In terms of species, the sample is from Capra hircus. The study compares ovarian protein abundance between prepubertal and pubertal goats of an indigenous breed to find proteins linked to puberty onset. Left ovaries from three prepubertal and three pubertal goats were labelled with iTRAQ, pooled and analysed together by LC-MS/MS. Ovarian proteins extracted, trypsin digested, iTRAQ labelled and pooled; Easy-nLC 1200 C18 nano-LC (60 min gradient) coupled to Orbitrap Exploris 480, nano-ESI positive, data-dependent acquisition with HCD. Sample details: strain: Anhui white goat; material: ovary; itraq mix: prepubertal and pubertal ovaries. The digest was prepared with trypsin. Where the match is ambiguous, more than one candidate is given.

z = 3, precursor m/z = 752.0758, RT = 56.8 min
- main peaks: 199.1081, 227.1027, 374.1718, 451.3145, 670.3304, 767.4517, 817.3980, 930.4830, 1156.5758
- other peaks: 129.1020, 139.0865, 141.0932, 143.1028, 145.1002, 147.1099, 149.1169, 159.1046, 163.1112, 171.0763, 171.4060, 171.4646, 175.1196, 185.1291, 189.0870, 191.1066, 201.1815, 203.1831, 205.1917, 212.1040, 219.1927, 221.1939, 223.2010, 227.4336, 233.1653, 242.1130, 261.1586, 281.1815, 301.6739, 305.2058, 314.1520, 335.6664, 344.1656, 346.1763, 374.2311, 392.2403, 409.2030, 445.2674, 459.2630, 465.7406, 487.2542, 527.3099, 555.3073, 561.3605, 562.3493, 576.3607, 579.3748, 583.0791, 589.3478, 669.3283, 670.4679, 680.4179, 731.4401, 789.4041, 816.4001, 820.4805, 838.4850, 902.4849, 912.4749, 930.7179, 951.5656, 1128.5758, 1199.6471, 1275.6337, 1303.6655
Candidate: (itraq8)-SYDFLPEFLASTQK(itraq8)
Confidence: almost certain
Next best: none
Chemical formula: C91[13C]14H160N22[15N]2O30
Precursor mass error: -3.9 ppm
Bonds covered: 12 of 13
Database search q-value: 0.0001
Neutral mass: 2253.206 Da
Residues whose order the peaks leave open: P6-E7
Annotation:
- 930.4830: b(5)
- 817.3980: b(4)
- 670.3304: b(3)
- 227.1027: int PE
- 1156.5758: b(7)
- 451.3145: y(1)
- 199.1081: int PE-CO
- 374.1718: int PEF
- 767.4517: y(4)
- 838.4850: y(5)
- 902.4849: a(5)
- 789.4041: a(4)
- 562.3493: y(2)-NH3
- 392.2403: b(1)
- 680.4179: y(3)
- 579.3748: y(2)
- 233.1653: int FL-CO
- 1303.6655: b(8)
- 951.5656: y(6)
- 555.3073: b(2)
- 561.3605: y(2)-H2O
- 261.1586: int FL
- 912.4749: b(5)-H2O
- 820.4805: y(5)-H2O
- 1128.5758: a(7)
- 185.1291: int LA
- 527.3099: a(2)
- 171.0763: int ST-H2O
- 487.2542: int FLPE
- 189.0870: int ST